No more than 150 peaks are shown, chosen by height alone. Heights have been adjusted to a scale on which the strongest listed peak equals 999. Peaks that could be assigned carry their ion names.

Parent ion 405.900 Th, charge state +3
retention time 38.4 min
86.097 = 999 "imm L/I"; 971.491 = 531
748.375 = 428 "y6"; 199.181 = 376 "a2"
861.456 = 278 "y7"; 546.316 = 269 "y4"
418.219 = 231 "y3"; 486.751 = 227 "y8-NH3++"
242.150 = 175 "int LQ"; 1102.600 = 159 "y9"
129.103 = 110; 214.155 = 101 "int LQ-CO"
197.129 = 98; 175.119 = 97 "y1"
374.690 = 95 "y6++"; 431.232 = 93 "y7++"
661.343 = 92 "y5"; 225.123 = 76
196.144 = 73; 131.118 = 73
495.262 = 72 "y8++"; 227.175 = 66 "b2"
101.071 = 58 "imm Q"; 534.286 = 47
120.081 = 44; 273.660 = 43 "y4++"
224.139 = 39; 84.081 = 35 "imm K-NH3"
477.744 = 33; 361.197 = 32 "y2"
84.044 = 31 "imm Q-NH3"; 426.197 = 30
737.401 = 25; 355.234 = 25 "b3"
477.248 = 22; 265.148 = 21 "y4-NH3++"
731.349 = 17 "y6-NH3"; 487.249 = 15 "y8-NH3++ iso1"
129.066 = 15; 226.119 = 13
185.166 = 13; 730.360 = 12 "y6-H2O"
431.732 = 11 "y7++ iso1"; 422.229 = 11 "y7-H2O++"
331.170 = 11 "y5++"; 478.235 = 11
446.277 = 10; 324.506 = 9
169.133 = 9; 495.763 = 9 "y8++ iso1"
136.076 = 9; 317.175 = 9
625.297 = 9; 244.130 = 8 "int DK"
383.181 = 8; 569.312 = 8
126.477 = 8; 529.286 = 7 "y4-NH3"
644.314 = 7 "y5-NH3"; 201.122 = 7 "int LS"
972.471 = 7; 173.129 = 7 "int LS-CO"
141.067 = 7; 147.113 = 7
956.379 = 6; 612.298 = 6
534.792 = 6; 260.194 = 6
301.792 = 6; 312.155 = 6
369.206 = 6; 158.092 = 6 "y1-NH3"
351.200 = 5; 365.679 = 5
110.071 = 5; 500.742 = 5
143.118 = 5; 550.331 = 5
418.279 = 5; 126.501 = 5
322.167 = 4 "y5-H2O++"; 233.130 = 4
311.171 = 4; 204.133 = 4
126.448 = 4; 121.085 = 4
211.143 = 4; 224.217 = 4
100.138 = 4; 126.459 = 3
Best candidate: LLQLSDKGWR
Match probability: 0.99
Molecular formula: C55H90N16O15 | Share of listed intensity explained: 74% | Cleavages seen: 9 of 9 | Source protein: Pantetheine-phosphate adenylyltransferase family protein (SMACR_07437, A0A8S8ZP80) | Protein positions: 336-345 | Protein's organism: Sordaria macrospora | Measured neutral mass: 1214.678 Da | Order not fixed by the main ion series: none

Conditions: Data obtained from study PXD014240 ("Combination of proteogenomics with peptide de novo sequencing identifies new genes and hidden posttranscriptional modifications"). The sample was obtained from Sordaria macrospora. Sample conditions: strain: R19027 (wild type); genotype: wild type; genome: PRJNA391581; material: mycelium; time: 7 days; medium: BMM liquid medium; method: trypsin digestion, pH 8. Cleaved with trypsin.